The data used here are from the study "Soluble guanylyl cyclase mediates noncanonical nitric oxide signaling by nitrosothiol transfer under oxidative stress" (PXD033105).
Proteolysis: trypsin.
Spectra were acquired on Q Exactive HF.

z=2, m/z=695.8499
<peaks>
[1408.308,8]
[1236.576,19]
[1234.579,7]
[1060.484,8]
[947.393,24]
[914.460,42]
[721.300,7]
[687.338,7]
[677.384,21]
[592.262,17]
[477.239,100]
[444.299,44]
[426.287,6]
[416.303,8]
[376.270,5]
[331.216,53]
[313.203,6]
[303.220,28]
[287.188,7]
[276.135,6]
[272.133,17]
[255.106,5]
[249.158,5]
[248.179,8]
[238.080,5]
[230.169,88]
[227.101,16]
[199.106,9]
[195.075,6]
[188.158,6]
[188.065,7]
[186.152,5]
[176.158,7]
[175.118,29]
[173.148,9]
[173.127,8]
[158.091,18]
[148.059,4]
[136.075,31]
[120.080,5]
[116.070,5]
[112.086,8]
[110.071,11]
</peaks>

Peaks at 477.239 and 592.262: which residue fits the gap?
Taking the difference yields 115.023, in agreement with aspartate (D), residue mass 115.027.

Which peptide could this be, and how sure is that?
[TMT6plex]-TLPEEDTSNR [high]

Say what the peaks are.
imm(R-NH3) (112.09) | y1-NH3+ (158.09) | y1+ (175.12) | internal PE-CO (199.11) | internal PE (227.10) | tag ion (230.17) | y2-NH3+ (272.13) | a1+ (303.22) | b1+ (331.22) | a2+ (416.30) | b2-H2O+ (426.29) | b2+ (444.30) | y4+ (477.24) | y5+ (592.26) | precursor-NH3++ (687.34) | y6+ (721.30) | b6+ (914.46) | y8+ (947.39) | y9+ (1060.48)

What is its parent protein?
F-box only protein 6 (Fbxo6, Q923V4, Rattus norvegicus), residues 261 to 270.

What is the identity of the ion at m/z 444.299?
At m/z 444.299: b2+, corresponding to the first 2 residues (TL), charge 1+.